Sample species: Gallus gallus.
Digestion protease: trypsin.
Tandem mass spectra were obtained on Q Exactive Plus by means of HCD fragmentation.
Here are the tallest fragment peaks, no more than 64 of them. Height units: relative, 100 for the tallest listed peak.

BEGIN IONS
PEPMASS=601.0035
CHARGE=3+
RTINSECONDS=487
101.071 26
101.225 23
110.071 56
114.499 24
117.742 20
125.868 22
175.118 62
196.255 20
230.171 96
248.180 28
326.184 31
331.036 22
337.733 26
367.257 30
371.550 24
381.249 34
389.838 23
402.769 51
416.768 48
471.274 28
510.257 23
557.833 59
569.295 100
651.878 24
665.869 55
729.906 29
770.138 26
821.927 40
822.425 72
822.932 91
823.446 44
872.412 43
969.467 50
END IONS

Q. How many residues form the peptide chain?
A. The peptide is 13 residues long.

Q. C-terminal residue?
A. Arginine, R.

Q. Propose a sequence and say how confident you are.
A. [TMT6plex]-K[TMT6plex]SSAPGQSEQPAR [99%]

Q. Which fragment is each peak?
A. 101.071 = Q immonium; 175.118 = y1; 230.171 = cleaved tag; 326.184 = y3-NH3; 337.733 = b2²⁺; 381.249 = b3²⁺; 416.768 = b4²⁺; 557.833 = b7²⁺; 665.869 = b9²⁺; 729.906 = b10²⁺; 872.412 = y8; 969.467 = y9

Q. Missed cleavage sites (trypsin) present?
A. Count: 1. Location: after K1.

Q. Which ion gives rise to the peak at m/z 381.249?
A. The peak at m/z 381.249 is b3²⁺: the first 3 residues (KSS), charge 2+.

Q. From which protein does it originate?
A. WIZ zinc finger (WIZ, A0A8V0XKD4), residues 1179 to 1191.

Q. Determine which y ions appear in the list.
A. y1, y8 and y9.